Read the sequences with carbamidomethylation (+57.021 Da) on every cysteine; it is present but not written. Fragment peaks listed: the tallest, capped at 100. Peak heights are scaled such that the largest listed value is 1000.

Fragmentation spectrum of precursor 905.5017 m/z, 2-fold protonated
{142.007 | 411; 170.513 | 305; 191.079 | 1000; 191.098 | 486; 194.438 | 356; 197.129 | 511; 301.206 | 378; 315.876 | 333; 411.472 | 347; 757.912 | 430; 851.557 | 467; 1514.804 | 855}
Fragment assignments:
1514.804  y_14
757.912  y_14²⁺
197.129  b_2
Peptide call: VPVPTGSVTDLVVELER
Confidence: tentative
Neutral mass: 1808.989 Da

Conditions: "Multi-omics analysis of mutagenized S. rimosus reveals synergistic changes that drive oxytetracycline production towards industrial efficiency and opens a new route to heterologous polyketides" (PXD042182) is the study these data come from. This one is from Streptomyces rimosus subsp. rimosus. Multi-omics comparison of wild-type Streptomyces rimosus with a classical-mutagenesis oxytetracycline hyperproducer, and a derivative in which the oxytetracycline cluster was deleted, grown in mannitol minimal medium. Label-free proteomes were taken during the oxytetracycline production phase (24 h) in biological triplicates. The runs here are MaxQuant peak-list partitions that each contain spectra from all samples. Conditions of this sample: material: cells. Proteins were cut into peptides with trypsin. Data acquired on Q Exactive HF. Note that fragments of known charge are reported as if singly charged.